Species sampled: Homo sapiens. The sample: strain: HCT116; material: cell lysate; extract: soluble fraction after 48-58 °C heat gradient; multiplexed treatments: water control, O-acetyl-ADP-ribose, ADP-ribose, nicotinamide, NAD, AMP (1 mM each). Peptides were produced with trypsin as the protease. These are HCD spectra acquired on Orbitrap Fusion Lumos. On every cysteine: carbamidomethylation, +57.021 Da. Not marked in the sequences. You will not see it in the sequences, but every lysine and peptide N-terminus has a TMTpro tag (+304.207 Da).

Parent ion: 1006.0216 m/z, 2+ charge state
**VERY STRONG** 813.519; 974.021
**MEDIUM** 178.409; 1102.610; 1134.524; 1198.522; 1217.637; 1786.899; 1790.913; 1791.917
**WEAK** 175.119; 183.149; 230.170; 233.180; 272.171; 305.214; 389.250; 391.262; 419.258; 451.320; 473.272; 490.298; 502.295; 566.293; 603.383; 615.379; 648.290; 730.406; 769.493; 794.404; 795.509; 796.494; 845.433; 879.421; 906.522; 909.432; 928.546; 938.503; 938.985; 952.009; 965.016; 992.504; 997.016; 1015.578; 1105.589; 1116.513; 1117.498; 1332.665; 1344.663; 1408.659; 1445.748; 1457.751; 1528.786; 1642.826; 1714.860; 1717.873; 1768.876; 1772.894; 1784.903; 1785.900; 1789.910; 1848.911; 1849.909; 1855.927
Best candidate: NM[Oxidation]LDDSSDPILTTIR
Est. probability: 99%
Alternatives: none close
Modified residues: oxidation on M2
Chemical formula: C78[13C]7H144N20[15N]2O31S
Calculated mass: 2010.0264 Da
Error: +1.1 ppm
Species: Homo sapiens
Neutral mass: 2010.029 Da
Peptide ends: one end was not made by the enzyme
What each peak is:
813.52: y7
974.02: precursor-CH4SO^2+
1134.52: b8-CH4SO
1102.61: y10
1198.52: b8
1217.64: y11
419.26: b1
845.43: b5-CH4SO
175.12: y1
730.41: b4-CH4SO
1332.67: y12
1528.79: y14-CH4SO
391.26: a1
1445.75: y13
490.30: y4
909.43: b5
794.40: b4
502.30: b2-CH4SO
997.02: precursor-H2O^2+
615.38: b3-CH4SO
603.38: y5
928.55: y8
1015.58: y9
389.25: y3
305.21: whole tag
796.49: y7-NH3
473.27: y4-NH3
1344.66: b10-CH4SO
566.29: b2
1408.66: b10
795.51: y7-H2O
1457.75: b11-CH4SO